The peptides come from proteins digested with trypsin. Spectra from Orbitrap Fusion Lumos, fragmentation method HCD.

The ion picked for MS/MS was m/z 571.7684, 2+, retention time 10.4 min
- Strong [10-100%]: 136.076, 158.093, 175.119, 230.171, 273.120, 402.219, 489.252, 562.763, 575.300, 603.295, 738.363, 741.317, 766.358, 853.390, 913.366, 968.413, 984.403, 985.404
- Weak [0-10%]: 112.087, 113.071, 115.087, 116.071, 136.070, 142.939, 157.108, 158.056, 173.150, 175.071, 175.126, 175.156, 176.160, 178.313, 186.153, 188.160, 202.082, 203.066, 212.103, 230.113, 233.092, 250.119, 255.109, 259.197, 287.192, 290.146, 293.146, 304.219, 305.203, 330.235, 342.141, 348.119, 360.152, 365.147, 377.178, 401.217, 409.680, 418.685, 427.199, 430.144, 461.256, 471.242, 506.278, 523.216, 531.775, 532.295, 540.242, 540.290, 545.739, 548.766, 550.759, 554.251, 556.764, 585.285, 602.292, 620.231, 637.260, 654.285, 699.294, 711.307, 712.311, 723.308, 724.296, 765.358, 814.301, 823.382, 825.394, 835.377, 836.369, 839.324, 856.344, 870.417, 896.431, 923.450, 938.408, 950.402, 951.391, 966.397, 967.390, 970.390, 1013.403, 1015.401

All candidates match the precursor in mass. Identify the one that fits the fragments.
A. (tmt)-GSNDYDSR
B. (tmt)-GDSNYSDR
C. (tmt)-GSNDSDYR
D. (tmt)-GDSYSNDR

(B)
How many b and y ions match? 8 for A, 14 for B, 6 for C and 10 for D.

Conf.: firm, 99%
Ions assigned: 112.087 = Imm-R-NH3; 136.076 = Imm-Y; 157.108 = y1-H2O; 158.093 = y1-NH3; 175.071 = DS-CO internal; 175.119 = y1; 202.082 = SN internal; 203.066 = DS internal; 230.171 = intact tag; 259.197 = a1; 273.120 = y2-NH3; 287.192 = b1; 290.146 = y2; 360.152 = y3-NH3; 365.147 = SNY internal; 377.178 = y3; 402.219 = b2; 461.256 = a3; 471.242 = b3-H2O; 489.252 = b3; 523.216 = y4-NH3; 540.242 = y4; 562.763 = precursor-H2O++; 575.300 = a4; 585.285 = b4-H2O; 603.295 = b4; 637.260 = y5-NH3; 654.285 = y5; 723.308 = y6-H2O; 724.296 = y6-NH3; 738.363 = a5; 741.317 = y6; 766.358 = b5; 825.394 = a6; 835.377 = b6-H2O; 836.369 = b6-NH3; 839.324 = y7-NH3; 853.390 = b6; 856.344 = y7; 950.402 = b7-H2O; 951.391 = b7-NH3; 968.413 = b7